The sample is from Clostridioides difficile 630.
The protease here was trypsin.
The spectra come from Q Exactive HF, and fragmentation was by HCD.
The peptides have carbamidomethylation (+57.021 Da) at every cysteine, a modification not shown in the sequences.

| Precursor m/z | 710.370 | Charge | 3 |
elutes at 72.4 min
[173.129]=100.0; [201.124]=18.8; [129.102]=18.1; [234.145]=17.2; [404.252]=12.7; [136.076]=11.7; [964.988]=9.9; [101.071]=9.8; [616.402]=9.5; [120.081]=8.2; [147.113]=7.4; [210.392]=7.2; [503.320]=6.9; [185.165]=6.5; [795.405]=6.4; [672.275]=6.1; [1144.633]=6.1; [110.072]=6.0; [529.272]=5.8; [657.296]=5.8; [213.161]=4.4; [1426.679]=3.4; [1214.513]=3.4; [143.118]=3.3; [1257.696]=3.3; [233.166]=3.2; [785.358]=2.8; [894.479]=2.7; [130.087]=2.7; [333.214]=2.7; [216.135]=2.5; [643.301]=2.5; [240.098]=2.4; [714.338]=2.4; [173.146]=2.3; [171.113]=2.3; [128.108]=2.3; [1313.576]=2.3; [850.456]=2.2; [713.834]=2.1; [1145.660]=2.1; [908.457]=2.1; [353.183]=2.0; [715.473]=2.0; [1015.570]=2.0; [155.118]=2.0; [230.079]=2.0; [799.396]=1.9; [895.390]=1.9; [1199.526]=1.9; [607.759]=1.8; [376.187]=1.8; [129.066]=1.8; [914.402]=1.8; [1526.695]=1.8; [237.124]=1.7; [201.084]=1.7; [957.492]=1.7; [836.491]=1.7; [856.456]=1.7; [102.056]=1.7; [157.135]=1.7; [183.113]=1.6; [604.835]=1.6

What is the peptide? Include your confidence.
TVNDTFGHLEGNEVLVAVSK, probability 99%

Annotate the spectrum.
102.056: E immonium, 110.072: H immonium, 120.081: F immonium, 129.102: y1-H2O, 130.087: y1-NH3, 143.118: int VA-CO, 147.113: y1, 171.113: int VA, 173.129: a2, 183.113: b2-H2O, 185.165: int VL-CO, 201.124: b2, 213.161: int VL, 216.135: y2-H2O, 230.079: int ND, 234.145: y2, 333.214: y3, 404.252: y4, 503.320: y5, 616.402: y6, 643.301: b12++, 715.473: y7, 850.456: y16++, 964.988: y18++, 1015.570: y10, 1144.633: y11, 1257.696: y12

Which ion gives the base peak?
m/z 173.129 is assigned as a2, that is, the first 2 residues (TV), charge 1+, minus CO.

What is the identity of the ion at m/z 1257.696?
At m/z 1257.696: y12, corresponding to the last 12 residues (LEGNEVLVAVSK), charge 1+.

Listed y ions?
y1, y2, y3, y4, y5, y6, y7, y10, y11, y12, y16 and y18.